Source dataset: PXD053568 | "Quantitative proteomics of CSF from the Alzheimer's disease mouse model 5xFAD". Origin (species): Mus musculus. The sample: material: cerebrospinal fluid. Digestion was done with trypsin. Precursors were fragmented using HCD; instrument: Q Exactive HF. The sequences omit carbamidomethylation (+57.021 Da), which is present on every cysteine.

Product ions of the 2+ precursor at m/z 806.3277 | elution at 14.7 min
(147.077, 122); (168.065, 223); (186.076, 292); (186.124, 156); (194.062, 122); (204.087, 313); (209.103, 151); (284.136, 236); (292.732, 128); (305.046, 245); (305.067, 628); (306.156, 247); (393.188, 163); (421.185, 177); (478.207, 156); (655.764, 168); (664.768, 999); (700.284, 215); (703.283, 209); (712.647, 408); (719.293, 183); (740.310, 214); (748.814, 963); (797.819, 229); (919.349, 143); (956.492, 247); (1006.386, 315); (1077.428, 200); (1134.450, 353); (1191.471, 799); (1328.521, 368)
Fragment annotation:
- y1, 147.08
- int(AH), 209.10
- y2, 284.14
- int(PAH), 306.16
- a4, 393.19
- b4, 421.19
- b5, 478.21
- b14-H2O++, 655.76
- b14++, 664.77
- y14++, 700.28
- y6, 703.28
- y15++, 748.81
- parent-NH3++, 797.82
- y9, 1006.39
- y10, 1077.43
- y11, 1134.45
- y12, 1191.47
- b14, 1328.52
Peptide candidates:
#1 DPAHGGASSEMSSNHQ - very strong, 99%
Formula: C62H94N22O27S; Matched intensity: 65%; Backbone bonds with an ion: 9 of 15; Source protein: Insulin-like growth factor 2 (Igf2, P09535); Protein's organism: Mus musculus; Observed mass: 1610.641 Da; Order not shown by the fragments: A3-H4, S8-E10, M11-N14